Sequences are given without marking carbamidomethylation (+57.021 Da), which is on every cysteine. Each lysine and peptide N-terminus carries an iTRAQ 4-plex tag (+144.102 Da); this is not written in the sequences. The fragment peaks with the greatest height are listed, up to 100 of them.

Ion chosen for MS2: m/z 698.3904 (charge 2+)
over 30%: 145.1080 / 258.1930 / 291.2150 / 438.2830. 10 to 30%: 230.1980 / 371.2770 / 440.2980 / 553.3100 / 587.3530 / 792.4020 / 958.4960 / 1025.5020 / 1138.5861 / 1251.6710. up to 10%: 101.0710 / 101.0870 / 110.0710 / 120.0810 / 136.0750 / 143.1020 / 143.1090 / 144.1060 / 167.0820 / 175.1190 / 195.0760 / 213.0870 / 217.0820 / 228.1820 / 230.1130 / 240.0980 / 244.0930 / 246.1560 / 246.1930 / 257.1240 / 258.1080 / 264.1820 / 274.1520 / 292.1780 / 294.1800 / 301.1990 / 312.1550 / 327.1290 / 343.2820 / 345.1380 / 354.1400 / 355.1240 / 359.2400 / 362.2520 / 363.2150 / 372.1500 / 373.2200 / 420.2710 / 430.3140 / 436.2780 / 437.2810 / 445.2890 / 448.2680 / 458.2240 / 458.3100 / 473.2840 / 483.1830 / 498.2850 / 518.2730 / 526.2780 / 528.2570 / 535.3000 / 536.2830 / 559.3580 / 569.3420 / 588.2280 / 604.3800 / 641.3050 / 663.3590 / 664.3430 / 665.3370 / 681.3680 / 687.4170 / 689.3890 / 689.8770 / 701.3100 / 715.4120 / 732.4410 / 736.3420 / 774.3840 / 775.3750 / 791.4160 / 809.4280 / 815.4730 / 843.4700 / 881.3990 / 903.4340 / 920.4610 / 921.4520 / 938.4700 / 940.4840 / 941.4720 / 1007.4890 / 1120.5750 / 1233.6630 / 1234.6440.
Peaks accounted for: 291.2150 is y1 +K, 438.2830 is y2 +F, 553.3100 is y3 +D, 681.3680 is y4 +Q, 809.4280 is y5 +Q, 938.4700 is y6 +E, 1025.5020 is y7 +S, 1138.5861 is y8 +L, 258.1930 is b1 +L, 371.2770 is b2 +L, 458.3100 is b3 +S, 587.3530 is b4 +E, 715.4120 is b5 +Q, 843.4700 is b6 +Q, 958.4960 is b7 +D, 420.2710 is y2-H2O, 535.3000 is y3-H2O, 536.2830 is y3-NH3, 663.3590 is y4-H2O, 664.3430 is y4-NH3, 791.4160 is y5-H2O, 792.4020 is y5-NH3, 920.4610 is y6-H2O, 921.4520 is y6-NH3, 1007.4890 is y7-H2O, 1120.5750 is y8-H2O, 440.2980 is b3-H2O, 569.3420 is b4-H2O, 940.4840 is b7-H2O, 941.4720 is b7-NH3, 230.1980 is a1, 343.2820 is a2, 430.3140 is a3, 559.3580 is a4, 687.4170 is a5, 815.4730 is a6, 689.3890 is precursor-H2O^2, 689.8770 is precursor-NH3^2, 217.0820 is internal-SE, 230.1130 is internal-EQ-CO, 240.0980 is internal-EQ-H2O, 244.0930 is internal-QD, 257.1240 is internal-QQ, 258.1080 is internal-EQ, 327.1290 is internal-SEQ-H2O, 345.1380 is internal-SEQ, 372.1500 is internal-QQD, 458.2240 is internal-LSEQ, 101.0710 is imm. Q, 120.0810 is imm. F, 145.1080 is intact tag
What it could be:
1) LLSEQQDFK (0.99)
Modifications: only the fixed ones; Monoisotopic mass: 1394.7649 Da; Error: +1.0 ppm; Explained intensity: 80%; Bond coverage: 8 of 8; Measured neutral mass: 1394.766 Da

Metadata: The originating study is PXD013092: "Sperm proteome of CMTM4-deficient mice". The sample under study is from Mus musculus. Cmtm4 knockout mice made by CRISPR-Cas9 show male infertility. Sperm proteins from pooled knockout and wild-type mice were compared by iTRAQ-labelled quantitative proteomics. Recorded for this sample: material: sperm; itraq mix: Cmtm4 knockout and wild type. The sample was digested using trypsin. Instrument: Q Exactive.